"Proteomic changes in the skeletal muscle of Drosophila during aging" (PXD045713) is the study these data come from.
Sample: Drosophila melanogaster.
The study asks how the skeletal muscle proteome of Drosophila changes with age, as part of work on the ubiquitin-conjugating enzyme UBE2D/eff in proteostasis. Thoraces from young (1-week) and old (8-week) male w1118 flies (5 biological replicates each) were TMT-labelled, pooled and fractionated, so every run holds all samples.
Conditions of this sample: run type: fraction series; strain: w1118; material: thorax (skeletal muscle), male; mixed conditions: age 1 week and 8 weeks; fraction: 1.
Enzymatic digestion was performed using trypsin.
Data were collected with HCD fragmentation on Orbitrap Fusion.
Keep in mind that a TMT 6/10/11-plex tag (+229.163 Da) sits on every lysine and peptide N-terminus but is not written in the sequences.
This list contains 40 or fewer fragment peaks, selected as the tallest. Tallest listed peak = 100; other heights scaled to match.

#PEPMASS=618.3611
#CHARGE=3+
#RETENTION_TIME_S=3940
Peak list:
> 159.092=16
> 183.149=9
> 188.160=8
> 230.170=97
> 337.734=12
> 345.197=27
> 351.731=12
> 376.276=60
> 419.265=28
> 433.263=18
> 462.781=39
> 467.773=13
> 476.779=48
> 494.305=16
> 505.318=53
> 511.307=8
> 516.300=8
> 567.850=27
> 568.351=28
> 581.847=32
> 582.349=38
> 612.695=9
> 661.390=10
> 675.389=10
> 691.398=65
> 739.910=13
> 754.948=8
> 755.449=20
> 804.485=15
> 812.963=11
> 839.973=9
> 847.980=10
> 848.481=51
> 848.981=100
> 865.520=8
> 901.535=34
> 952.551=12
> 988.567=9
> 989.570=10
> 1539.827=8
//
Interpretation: DKYSPLWEK - 0.99
Modified residues: only the fixed ones
Calculated mass: 1852.0703 Da
Explained intensity: 58%
Bonds covered: 8 of 8
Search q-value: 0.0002
Protein: Bent, isoform F (bt, D1YSG0)
Position in protein: 4624-4632
Measured neutral mass: 1852.061 Da
Order taken from the database: none
Fragment annotation: 159.092 (immonium W), 230.170 (tag ion), 345.197 (b1), 351.731 (b2++), 376.276 (y1), 433.263 (b3++), 467.773 (b4-H2O++), 476.779 (b4++), 505.318 (y2), 516.300 (b5-H2O++), 581.847 (b6++), 582.349 (b6++ isotope), 691.398 (y3), 754.948 (y8++), 804.485 (y4), 865.520 (b3), 901.535 (y5), 952.551 (b4), 988.567 (y6), 989.570 (y6 isotope)